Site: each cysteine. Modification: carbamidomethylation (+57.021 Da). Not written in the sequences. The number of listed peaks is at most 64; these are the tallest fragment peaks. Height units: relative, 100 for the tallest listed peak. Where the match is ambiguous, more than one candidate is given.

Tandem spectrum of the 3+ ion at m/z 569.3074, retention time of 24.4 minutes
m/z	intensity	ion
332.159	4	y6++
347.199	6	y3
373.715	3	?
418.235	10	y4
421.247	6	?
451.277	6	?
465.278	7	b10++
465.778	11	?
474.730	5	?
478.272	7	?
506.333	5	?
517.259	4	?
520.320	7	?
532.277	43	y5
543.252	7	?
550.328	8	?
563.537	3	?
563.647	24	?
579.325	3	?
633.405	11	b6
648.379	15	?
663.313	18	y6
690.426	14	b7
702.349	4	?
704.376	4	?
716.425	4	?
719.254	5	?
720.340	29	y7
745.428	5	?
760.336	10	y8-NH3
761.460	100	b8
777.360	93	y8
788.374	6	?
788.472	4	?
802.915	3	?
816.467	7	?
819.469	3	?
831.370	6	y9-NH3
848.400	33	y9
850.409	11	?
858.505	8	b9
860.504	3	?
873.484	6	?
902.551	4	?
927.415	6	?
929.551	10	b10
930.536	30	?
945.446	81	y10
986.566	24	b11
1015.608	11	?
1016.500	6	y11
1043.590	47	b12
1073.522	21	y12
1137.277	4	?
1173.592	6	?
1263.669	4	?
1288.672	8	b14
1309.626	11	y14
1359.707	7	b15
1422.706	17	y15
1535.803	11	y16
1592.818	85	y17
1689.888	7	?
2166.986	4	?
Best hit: IGIIHVGAPAGGMNAATR (secure)
Elemental formula: C73H124N24O21S
Calculated mass: 1704.9094 Da
Mass error: -5.3 ppm
Intensity explained: 74%
Cleavages seen: 14 of 17
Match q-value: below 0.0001
Species: Periconia digitata
Measured neutral mass: 1704.900 Da
Residues the ladder does not order: H5-V6, A16-R18

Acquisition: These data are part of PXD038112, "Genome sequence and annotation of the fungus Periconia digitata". Sample source (organism): Periconia digitata. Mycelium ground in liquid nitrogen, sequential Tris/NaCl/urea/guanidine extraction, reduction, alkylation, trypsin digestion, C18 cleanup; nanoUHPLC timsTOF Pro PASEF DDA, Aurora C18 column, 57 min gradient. Experimental condition: strain: Y3 (CNCM I-4278); material: mycelium. For digestion, trypsin was used. The spectra were recorded on timsTOF Pro.